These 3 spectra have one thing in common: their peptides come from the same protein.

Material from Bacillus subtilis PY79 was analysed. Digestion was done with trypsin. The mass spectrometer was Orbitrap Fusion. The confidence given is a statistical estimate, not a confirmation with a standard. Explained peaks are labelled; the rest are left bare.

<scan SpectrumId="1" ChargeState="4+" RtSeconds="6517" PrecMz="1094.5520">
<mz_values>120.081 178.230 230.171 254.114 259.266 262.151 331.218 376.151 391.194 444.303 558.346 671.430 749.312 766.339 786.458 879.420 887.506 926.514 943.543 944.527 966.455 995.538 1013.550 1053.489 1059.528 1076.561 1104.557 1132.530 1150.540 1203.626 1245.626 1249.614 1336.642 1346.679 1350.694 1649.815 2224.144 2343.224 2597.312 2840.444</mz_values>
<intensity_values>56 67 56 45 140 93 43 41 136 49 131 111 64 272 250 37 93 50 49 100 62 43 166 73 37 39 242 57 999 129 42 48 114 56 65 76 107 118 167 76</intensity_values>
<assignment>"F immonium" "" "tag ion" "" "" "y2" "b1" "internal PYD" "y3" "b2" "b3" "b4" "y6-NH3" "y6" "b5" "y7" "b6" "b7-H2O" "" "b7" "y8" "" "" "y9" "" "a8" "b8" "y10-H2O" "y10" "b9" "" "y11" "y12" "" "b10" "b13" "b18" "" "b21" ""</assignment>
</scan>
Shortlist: {"[TMT6plex]-TINIDTGC[Carbamidomethyl]VFGNQLTGFRFPEIETVSVPSSLPYDESR": "99%"}

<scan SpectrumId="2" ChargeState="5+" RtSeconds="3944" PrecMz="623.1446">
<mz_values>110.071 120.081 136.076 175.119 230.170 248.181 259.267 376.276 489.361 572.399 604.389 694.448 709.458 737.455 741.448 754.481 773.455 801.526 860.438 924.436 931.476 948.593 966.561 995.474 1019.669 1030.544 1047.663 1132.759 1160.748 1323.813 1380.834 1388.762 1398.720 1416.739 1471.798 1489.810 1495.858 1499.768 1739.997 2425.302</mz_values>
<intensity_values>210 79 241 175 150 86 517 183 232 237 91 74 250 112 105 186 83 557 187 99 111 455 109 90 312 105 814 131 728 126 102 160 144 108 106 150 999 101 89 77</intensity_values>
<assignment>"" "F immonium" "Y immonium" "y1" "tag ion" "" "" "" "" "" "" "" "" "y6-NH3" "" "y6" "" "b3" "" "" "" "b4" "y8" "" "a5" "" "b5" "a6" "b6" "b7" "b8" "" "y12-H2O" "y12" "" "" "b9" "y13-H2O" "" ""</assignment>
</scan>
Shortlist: {"[TMT6plex]-VK[TMT6plex]DFVLYGDVTGETYPDGRPIRR": "99%"}

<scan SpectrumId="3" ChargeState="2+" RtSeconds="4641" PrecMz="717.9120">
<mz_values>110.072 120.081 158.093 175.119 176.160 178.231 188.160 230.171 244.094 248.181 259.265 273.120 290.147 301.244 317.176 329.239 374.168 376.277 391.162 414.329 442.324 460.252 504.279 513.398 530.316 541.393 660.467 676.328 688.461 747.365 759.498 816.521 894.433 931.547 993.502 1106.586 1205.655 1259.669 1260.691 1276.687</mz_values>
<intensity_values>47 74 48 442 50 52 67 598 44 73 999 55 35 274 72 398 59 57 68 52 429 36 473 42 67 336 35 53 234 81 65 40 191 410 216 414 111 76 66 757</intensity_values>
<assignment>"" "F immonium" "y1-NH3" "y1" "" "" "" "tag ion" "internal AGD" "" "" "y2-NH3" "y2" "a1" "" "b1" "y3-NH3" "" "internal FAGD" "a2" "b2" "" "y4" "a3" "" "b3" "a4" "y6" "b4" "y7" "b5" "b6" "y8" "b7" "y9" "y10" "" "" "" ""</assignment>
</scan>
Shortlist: {"[TMT6plex]-VLVFAGDLTDR": "99%"}

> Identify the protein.
Bis(5'-nucleosyl)-tetraphosphatase PrpE [asymmetrical] (prpE, O31614).

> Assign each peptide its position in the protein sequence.
VLVFAGDLTDR (39-49), VKDFVLYGDVTGETYPDGRPIRR (154-176), TINIDTGCVFGNQLTGFRFPEIETVSVPSSLPYDESR (204-240).

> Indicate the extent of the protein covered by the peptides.
That is 71 of 244 residues, so 29%.